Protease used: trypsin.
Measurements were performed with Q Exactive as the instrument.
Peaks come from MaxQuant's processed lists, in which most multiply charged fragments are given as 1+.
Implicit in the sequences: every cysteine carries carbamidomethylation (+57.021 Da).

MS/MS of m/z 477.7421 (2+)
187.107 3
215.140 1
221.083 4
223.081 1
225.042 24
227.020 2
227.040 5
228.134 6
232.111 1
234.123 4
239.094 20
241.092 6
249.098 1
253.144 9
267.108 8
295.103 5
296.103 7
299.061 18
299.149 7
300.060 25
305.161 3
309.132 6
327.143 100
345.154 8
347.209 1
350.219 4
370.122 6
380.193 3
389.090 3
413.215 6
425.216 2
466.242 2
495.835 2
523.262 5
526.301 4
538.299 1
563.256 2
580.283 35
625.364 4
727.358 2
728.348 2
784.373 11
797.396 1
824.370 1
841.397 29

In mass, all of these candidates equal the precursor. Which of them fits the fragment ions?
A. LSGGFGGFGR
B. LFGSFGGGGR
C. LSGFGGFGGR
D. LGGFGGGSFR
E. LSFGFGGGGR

D
Matches (b and y ions) = 1 for A, 1 for B, 1 for C, 7 for D and 1 for E.

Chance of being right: 99%
Annotation: 466.24 (y_4), 523.26 (y_5 +G), 580.28 (y_6 +G), 727.36 (y_7 +F), 784.37 (y_8 +G), 841.40 (y_9 +G), 228.13 (b_3 +LGG), 305.16 (y_2-17), 563.26 (y_6-17), 824.37 (y_9-17)